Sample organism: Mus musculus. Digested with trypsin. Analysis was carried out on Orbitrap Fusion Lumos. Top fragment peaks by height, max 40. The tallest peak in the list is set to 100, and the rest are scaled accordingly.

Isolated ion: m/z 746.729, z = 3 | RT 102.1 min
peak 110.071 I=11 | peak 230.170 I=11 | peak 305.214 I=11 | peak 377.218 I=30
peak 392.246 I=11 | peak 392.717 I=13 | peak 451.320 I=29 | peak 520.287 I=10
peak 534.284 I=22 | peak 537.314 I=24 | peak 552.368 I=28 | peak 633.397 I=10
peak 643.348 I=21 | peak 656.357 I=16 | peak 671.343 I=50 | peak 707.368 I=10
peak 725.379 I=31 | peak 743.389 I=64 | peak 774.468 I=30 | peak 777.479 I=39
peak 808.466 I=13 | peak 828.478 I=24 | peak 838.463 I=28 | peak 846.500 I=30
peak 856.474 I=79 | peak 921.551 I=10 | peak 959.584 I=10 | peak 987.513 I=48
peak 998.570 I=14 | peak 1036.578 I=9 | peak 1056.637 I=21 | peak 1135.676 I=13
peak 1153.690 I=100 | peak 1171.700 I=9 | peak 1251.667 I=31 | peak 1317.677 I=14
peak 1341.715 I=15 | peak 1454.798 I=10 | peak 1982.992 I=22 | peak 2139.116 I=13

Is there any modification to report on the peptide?
Yes. The peptide carries the following: a TMTpro tag on the N-terminus, phosphorylation on S10 and a TMTpro tag on K14.

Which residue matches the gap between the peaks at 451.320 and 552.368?
Gap: 101.048 | Match: threonine (T) | Residue mass: 101.048

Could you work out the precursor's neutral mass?
Neutral mass = 3 × (m/z − 1.00728) = 2237.165 Da.

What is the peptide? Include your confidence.
[+304.2071]-SYTSLMPPLS[+79.9663]PQTK[+304.2071] (confident)

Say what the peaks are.
305.214: whole tag, 392.246: b1, 451.320: y1, 552.368: y2, 656.357: b3, 725.379: b4-H2O, 743.389: b4, 777.479: y4, 828.478: a5, 838.463: b5-H2O, 846.500: y5-H3PO4, 856.474: b5, 959.584: y6-H3PO4, 987.513: b6, 1056.637: y7-H3PO4, 1153.690: y8-H3PO4, 1251.667: y8
Probably mixed in: [+304.2071]-DNHLLGTFDLTGIPPAPR (3+, m/z 746.75): 534.284: b2, 537.314: y5, 671.343: b3, 808.466: y8, 921.551: y9, 1036.578: y10, 1317.677: b9, 1341.715: y13, 1454.798: y14